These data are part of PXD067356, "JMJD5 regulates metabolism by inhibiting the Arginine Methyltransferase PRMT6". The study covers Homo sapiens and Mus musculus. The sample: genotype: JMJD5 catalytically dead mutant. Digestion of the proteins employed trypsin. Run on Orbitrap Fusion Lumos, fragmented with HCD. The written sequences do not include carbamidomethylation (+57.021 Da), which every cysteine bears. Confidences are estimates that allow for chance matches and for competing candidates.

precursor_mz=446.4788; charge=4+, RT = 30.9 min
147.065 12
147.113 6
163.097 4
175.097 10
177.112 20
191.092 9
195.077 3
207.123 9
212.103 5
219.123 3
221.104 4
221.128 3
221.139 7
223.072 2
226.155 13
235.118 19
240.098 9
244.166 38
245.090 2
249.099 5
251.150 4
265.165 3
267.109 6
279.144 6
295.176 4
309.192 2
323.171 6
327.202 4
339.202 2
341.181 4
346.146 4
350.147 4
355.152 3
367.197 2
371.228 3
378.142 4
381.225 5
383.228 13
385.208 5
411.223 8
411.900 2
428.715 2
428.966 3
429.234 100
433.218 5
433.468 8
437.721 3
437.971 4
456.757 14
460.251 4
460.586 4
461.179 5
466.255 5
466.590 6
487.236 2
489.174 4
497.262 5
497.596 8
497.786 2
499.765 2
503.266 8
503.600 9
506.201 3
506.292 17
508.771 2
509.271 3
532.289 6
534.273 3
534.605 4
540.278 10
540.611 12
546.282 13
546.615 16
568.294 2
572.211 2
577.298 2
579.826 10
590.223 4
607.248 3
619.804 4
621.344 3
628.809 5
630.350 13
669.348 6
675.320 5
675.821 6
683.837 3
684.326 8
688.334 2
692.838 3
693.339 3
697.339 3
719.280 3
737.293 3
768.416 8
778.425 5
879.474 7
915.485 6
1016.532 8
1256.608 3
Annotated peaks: 147.11: y1, 226.16: y2-18, 240.10: b2-18, 244.17: y2, 350.15: int. DHP, 381.23: y3, 456.76: y7(2+), 466.26: y11(3+), 466.59: y11(3+)+i, 506.20: b4-18, 506.29: y8(2+), 509.27: y12(3+), 532.29: int. FRLD, 579.83: y9(2+), 607.25: b5-18, 621.34: y10-18(2+), 630.35: y10(2+), 692.84: b11-18(2+), 693.34: b11-18(2+)+i
Leading candidate: EQEHTFVFRLDHPK (very high, 99%)
Calculated mass: 1781.8849 Da; Precursor mass error: +0.7 ppm; Bonds covered: 9 of 13; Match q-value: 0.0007; Precursor neutral mass: 1781.886 Da; Order not fixed by the main ion series: E1-Q2, F8-D11